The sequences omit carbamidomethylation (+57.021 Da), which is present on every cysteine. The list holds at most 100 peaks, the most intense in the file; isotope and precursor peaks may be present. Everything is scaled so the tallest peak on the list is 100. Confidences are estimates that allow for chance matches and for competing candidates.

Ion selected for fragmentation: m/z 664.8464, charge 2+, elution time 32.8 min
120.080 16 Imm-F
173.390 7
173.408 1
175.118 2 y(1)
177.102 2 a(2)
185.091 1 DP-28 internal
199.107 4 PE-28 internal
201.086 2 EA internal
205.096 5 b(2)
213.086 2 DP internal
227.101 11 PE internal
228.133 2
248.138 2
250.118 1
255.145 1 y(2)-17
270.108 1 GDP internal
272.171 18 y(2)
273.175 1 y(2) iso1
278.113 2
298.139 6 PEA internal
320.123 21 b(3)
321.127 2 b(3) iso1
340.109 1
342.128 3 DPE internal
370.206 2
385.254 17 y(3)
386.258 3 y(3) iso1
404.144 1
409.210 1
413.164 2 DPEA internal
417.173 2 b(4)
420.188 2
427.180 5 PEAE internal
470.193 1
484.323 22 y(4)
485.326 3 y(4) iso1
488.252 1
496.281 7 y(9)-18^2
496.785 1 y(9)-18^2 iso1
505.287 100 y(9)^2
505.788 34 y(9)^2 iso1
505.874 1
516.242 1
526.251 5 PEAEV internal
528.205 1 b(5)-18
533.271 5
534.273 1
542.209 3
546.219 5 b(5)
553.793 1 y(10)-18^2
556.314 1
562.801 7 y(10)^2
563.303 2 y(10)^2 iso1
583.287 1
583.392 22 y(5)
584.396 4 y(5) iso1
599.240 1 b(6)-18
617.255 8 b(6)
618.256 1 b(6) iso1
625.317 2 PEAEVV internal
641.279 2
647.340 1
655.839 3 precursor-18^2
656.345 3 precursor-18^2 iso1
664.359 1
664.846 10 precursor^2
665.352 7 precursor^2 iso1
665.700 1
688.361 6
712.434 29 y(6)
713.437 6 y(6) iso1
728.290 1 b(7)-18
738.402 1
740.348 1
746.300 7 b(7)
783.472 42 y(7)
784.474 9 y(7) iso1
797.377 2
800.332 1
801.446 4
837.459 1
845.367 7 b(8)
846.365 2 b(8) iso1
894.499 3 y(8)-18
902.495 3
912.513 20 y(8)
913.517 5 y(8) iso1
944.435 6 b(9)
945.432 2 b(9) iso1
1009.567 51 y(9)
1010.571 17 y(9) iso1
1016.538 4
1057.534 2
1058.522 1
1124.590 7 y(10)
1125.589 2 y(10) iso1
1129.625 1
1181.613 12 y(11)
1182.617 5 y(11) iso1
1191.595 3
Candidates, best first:
1. FGDPEAEVVLPR, 0.99
Mods: none | Share of listed intensity explained: 89% | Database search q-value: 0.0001 | Protein match: Phosphoribosylamine--glycine ligase (purD, A0A0D8FVE0) | Position in protein: 275-286 | Protein's organism: Ferrimicrobium acidiphilum | Measured neutral mass: 1327.678 Da

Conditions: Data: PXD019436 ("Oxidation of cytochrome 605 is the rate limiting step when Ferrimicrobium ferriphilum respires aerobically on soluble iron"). The sample was taken from Ferrimicrobium acidiphilum DSM 19497. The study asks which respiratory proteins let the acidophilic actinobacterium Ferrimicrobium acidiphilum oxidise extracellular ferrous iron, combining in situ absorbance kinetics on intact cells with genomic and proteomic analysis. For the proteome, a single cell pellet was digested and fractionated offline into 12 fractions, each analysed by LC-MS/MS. Experimental condition: run type: fraction series; strain: DSM 19497; material: cells; fraction: basic reverse phase fraction 06. Enzyme: trypsin. Instrument: Orbitrap Fusion (fragmentation by HCD).